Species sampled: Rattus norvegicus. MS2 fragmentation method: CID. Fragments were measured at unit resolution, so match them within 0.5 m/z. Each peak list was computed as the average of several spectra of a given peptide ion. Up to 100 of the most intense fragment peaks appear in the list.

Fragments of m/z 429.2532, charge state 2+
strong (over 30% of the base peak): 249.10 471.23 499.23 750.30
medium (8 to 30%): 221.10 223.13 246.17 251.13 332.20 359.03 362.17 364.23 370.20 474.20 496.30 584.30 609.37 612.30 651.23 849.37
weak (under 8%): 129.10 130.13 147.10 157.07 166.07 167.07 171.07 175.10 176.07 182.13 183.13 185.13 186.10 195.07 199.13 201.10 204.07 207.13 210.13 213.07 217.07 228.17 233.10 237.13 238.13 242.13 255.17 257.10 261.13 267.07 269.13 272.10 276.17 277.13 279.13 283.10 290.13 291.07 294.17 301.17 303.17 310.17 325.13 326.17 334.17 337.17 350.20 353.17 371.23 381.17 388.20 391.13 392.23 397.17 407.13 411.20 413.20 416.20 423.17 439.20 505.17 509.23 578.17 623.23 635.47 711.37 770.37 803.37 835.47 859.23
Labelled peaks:
y1+ 147.10
y2+ 246.17
y4+ 496.30
y5+ 609.37
b2+ 249.10
b3+ 362.17
b4+ 499.23
b5+ 612.30
b6+ 711.37
y1-NH3+ 130.13
y2-H2O+ 228.17
a2+ 221.10
a3+ 334.17
a4+ 471.23
a5+ 584.30
First choice: E(pyro)HLHIVK, 95%
Calculated monoisotopic mass: 856.4919 Da | Backbone bonds with an ion: 5 of 6 | From protein: Protein ERGIC-53 (Lman1, Q62902)